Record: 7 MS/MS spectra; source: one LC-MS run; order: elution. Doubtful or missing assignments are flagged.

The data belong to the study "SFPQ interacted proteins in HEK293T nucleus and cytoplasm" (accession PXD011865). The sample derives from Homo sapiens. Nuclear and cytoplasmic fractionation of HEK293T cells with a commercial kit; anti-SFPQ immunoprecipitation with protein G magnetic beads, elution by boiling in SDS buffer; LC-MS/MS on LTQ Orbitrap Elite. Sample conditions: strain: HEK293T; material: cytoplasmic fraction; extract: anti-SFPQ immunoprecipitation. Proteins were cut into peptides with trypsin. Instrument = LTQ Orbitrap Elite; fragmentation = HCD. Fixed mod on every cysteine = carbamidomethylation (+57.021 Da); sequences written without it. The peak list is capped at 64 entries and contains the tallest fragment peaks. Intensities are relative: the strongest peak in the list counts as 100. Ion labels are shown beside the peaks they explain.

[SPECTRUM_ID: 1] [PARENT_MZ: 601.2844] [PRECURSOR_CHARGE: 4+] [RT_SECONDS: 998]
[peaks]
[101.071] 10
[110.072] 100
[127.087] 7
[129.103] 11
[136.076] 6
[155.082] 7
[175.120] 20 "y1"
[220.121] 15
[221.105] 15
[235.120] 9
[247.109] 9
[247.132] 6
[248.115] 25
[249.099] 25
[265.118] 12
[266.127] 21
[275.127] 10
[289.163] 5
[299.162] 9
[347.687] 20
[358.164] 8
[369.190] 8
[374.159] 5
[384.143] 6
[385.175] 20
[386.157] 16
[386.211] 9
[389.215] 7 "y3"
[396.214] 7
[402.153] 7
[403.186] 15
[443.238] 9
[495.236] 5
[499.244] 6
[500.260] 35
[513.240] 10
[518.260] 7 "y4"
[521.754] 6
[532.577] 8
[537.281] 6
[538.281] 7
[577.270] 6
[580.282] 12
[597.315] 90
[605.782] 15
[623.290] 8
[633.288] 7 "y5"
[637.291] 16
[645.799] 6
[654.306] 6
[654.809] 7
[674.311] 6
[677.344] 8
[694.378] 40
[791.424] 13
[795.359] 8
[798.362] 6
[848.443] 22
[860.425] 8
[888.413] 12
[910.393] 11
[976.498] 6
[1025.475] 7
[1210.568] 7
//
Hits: {"KPKPERPPSSSSSDSDSDEVDR": "60%"}

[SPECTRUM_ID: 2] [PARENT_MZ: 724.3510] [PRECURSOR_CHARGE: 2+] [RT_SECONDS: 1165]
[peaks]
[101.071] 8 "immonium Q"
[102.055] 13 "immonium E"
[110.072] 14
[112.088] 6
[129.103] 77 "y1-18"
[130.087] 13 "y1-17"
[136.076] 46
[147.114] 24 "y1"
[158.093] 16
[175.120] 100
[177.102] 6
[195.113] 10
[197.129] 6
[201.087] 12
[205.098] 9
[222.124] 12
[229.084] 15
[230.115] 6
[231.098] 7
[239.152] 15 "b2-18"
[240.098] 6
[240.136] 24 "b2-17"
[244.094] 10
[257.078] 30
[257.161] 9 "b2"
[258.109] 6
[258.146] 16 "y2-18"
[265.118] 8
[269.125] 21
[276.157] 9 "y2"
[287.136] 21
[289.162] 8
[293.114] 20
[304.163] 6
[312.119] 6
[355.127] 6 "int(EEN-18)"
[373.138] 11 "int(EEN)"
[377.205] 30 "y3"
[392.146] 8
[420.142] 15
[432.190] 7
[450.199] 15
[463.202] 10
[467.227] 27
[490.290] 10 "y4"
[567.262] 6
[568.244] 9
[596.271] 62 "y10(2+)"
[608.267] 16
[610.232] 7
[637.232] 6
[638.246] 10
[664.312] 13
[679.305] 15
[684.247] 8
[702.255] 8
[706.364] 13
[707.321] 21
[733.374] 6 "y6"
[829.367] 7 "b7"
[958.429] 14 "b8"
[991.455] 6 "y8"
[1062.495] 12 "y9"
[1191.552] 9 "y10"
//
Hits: {"KQEAEENEITEK": "99%"}
Elemental formula: C59H98N16O26; Precursor mass error: +2.5 ppm; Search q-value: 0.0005; Species: Homo sapiens; Stretches of unproven order: K1-Q2

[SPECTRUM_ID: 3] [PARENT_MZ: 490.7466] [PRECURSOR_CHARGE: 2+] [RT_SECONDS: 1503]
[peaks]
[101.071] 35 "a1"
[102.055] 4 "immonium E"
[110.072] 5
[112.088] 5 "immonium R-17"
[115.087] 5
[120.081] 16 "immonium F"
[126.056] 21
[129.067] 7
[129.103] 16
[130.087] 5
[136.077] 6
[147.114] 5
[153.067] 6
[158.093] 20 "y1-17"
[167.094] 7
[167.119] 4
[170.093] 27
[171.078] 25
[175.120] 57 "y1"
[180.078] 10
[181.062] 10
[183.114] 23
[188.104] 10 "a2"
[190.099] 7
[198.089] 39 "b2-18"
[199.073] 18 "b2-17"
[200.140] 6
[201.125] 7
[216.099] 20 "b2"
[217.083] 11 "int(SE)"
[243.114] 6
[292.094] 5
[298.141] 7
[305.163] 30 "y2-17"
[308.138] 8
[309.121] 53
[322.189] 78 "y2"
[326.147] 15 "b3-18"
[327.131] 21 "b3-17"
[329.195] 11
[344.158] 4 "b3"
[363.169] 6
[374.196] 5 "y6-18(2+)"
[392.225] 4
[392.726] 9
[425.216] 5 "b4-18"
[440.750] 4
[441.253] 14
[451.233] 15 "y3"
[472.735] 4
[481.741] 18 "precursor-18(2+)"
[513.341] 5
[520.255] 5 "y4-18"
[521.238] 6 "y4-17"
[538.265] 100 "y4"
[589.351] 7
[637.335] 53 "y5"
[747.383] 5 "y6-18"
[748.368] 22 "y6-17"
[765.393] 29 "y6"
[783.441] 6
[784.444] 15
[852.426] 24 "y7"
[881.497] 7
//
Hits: {"QSQVSEFR": "99%"}
Elemental formula: C41H65N13O15; Precursor mass error: +6.5 ppm; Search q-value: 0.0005; Species: Homo sapiens; Stretches of unproven order: none

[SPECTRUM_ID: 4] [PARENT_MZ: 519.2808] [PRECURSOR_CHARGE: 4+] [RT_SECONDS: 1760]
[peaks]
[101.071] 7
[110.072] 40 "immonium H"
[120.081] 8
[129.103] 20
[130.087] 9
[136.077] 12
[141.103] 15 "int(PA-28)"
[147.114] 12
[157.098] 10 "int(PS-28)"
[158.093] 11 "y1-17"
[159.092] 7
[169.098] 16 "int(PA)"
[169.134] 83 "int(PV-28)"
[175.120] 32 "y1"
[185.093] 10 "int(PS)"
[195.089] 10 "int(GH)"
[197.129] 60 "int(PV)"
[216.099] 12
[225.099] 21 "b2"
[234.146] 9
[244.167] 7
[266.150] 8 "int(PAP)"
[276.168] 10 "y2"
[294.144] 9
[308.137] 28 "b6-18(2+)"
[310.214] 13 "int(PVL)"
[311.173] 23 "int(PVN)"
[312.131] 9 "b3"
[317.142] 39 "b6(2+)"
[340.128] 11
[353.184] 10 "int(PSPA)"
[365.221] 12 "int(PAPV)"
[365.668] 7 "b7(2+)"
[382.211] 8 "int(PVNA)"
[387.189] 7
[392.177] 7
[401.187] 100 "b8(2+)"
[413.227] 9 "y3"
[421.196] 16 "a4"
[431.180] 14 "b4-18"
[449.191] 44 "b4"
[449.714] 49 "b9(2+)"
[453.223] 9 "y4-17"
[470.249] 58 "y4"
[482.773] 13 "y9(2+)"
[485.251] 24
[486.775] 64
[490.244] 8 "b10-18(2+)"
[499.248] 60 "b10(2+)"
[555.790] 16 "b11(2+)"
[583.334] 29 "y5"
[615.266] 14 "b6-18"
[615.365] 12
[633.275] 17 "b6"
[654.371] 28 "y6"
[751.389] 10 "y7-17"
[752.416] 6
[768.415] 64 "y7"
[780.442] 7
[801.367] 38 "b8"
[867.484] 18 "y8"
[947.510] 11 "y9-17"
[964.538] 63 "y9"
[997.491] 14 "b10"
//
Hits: {"HSSHPSPAPVLPVNALGHTR": "99%"}
Elemental formula: C91H144N30O26; Precursor mass error: +3.5 ppm; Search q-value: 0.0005; Species: Homo sapiens; Stretches of unproven order: H1-S2, P5-S6

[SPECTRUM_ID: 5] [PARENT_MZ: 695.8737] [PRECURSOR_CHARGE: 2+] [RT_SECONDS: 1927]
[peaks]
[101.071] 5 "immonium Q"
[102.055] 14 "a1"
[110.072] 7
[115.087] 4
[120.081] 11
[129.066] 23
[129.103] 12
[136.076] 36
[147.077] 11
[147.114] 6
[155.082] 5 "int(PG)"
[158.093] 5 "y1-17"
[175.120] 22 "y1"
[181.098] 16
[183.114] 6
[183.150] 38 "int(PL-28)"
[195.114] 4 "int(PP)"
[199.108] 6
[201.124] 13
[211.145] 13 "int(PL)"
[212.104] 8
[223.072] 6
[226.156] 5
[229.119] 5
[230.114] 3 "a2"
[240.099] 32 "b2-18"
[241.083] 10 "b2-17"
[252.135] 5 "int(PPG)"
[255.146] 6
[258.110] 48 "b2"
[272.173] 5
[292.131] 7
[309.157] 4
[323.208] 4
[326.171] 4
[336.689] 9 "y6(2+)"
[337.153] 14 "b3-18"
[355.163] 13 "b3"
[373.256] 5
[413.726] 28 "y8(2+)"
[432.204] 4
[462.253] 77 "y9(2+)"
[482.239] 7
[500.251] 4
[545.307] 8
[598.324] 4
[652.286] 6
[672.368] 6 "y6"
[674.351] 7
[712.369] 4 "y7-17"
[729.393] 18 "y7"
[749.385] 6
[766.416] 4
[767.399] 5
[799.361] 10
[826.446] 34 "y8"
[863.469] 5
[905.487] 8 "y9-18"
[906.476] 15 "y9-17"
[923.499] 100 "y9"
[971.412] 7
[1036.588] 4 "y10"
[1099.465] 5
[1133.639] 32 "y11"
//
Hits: {"EQPLPPGPIGTER": "99%"}
Elemental formula: C61H99N17O20; Precursor mass error: +5.5 ppm; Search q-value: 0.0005; Species: Homo sapiens; Stretches of unproven order: E1-Q2, P8-E12

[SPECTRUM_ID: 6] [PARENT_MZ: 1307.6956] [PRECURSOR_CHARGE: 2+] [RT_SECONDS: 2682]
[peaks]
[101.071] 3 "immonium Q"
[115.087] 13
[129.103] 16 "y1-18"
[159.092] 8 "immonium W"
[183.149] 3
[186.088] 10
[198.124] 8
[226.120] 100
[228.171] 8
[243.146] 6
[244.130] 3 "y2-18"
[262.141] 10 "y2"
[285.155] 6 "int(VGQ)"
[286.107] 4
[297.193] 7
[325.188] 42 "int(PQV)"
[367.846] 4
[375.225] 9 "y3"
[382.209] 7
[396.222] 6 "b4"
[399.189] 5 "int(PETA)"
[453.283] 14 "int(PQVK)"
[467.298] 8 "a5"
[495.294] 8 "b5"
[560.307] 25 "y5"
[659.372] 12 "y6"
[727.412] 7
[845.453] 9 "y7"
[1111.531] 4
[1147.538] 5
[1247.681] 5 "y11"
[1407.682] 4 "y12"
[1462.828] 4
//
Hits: {"GLPQVKPETASVCSTTLWVGQLDK": "90%"}
Elemental formula: C115H188N30O37S; Precursor mass error: +11.2 ppm; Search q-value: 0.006; Species: Homo sapiens; Stretches of unproven order: G1-Q4, K6-V12, S14-L17, G20-Q21, D23-K24

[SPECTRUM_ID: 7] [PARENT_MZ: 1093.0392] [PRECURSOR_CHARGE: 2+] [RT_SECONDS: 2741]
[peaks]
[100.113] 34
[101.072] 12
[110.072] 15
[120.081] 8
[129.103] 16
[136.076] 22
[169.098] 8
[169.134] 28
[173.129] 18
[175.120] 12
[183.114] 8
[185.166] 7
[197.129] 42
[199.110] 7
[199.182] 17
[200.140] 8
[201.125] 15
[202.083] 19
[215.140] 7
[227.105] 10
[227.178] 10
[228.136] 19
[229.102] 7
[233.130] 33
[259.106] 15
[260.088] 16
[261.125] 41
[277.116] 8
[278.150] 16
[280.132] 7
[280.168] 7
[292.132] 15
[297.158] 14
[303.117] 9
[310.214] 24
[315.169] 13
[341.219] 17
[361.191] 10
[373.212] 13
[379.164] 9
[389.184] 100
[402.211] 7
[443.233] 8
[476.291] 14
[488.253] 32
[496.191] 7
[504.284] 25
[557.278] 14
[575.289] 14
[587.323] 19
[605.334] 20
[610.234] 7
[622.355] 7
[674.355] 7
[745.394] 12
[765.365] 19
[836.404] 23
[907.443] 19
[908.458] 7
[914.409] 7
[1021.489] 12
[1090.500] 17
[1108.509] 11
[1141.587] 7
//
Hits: unassigned